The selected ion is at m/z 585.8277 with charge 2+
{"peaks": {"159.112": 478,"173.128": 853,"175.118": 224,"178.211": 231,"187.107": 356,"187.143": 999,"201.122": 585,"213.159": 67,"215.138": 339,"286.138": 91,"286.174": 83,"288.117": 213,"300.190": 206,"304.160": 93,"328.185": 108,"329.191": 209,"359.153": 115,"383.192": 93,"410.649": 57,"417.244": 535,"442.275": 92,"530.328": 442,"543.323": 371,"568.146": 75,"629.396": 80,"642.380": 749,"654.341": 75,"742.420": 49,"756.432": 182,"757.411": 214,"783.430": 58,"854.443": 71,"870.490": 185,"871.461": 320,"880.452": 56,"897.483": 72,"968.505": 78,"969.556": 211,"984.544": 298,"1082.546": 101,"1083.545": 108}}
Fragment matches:
  175.12 y1 +R
  329.19 y3 +GP
  442.28 y4 +L
  543.32 y5 +T
  756.43 y7 +NV
  871.46 y8 +D
  984.54 y9 +L
  187.11 b2 +SV
  300.19 b3 +L
  159.11 a2
  328.19 int(VLD)
Best match: SVLDNVTLGPR (confidence 0.99)
Modifications: none | Intensity explained: 29% | Bonds covered: 7 of 10
Likely co-fragmented peptide: TVVLDPGVELK [z=2] - b2 201.12, y6 642.38, y7 757.41, y8 870.49, y9 969.56

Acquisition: The biological source of the sample is Mycolicibacterium smegmatis. Conditions of this sample: material: cells; genotype: CarD-FLAG; treatment: anhydrotetracycline induction; dose: 1 ng/mL anhydrotetracycline; time: stationary phase (24 h); medium: Middlebrook 7H9 with 0.2% glycerol and 0.05% Tween 80; extract: anti-FLAG immunoprecipitation eluate. Proteins were digested with trypsin. Note that the data were acquired on Orbitrap Fusion Lumos with HCD fragmentation.